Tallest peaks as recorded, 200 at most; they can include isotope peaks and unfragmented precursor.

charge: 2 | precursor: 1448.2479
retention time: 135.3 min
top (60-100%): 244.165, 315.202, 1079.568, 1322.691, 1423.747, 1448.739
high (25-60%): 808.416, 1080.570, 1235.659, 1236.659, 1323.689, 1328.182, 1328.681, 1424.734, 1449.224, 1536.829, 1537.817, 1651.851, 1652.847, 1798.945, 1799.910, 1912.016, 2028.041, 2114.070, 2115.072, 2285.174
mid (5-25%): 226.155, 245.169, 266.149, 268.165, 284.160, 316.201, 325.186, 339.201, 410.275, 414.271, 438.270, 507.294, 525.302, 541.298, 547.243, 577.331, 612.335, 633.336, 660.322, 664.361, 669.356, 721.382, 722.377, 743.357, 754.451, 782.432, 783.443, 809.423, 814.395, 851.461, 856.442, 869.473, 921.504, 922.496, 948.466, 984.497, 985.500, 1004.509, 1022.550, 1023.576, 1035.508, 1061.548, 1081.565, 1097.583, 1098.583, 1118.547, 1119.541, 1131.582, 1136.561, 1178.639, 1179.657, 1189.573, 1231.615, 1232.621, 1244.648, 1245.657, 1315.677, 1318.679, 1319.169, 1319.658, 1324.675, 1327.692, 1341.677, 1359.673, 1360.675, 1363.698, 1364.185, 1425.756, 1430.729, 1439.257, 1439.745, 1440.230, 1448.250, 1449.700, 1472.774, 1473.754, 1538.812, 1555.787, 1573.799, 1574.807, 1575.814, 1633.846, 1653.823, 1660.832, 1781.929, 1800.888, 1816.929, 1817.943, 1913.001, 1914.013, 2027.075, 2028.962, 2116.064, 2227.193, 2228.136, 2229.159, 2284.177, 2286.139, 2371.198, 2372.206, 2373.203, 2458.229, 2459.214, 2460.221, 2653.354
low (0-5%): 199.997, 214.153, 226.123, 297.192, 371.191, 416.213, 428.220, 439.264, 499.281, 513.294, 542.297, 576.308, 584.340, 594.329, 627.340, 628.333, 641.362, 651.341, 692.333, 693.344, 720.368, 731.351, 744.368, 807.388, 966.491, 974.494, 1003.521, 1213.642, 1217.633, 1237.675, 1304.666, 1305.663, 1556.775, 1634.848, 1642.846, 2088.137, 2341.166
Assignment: LGAPVSSGLSDLFDLTSGVGTLSGSYVAPK, probability 99%
Mods: none | Chemical formula: C129H207N31O44 | Mass error: -3.5 ppm | Neutral mass: 2894.481 Da
Fragment assignments: y_11 (1079.568), y_2 (244.165), prec++ iso1 (1448.739), y_15 (1423.747), y_3 (315.202), y_14 (1322.691), y_17 (1651.851), y_8 (808.416), y_11 iso1 (1080.570), y_21 iso1 (2115.072), y_21 (2114.070), y_17 iso1 (1652.847), y_13 (1235.659), y_16 (1536.829), y_14 iso1 (1323.689), y_13 iso1 (1236.659), y_23 iso1 (2285.174), y_19 (1912.016), y_25 iso1 (2459.214), prec++ (1448.250), y_23 (2284.177), y_27++ (1327.692), y_7 (721.382), y_9 (921.504), y_24 (2371.198), b_5 (438.270), y_24 iso1 (2372.206), y_25 (2458.229), b_11 (984.497), b_14 (1359.673), b_9 (782.432), int(PVSSGL) (541.298), y_21 iso2 (2116.064), y_5 (577.331), int(PVS) (284.160), b_12 (1097.583), b_14 iso1 (1360.675), y_12 (1178.639), y_10 (1022.550), y_4 (414.271), prec-NH3++ (1439.745), y_8 iso1 (809.423), b_13 (1244.648), y_2-H2O (226.155), a_5 (410.275), b_19 iso1 (1817.943), b_11 iso1 (985.500), y_25 iso2 (2460.221), b_19 (1816.929), b_8 (669.356), y_27-H2O++ (1318.679), b_16 (1573.799), b_6 (525.302), int(GAPV) (325.186), y_24 iso2 (2373.203), b_16 iso2 (1575.814), b_15 (1472.774), b_16 iso1 (1574.807), y_11 iso2 (1081.565), y_2 iso1 (245.169), b_4 (339.201), b_7 (612.335), prec-H2O++ (1439.257), int(PVS-H2O) (266.149), y_6 (664.361), b_16-H2O (1555.787), b_6-H2O (507.294), b_10 (869.473), y_11-H2O (1061.548), b_12 iso1 (1098.583), b_10-H2O (851.461), b_14-H2O (1341.677), b_13 iso1 (1245.657), int(APV) (268.165), y_17-H2O (1633.846), b_17 (1660.832), y_17-H2O iso1 (1634.848), y_14-NH3 (1305.663), b_17-H2O (1642.846), y_3-H2O (297.192), b_7-H2O (594.329), int(PVSS) (371.191), y_14-H2O (1304.666), y_13-H2O (1217.633), b_8-H2O (651.341), b_11-H2O (966.491), int(PVSSGL) iso1 (542.297), a_7 (584.340), a_3 (214.153), a_8 (641.362)

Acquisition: Taxon: Cricetulus griseus. Sample conditions: strain: CHO-K1 (monoclonal antibody producing); material: cells; medium: SFM-II; treatment: temperature shift to 31 °C. Protease for the digest: trypsin. The instrument was Orbitrap Eclipse, and the fragmentation method was HCD.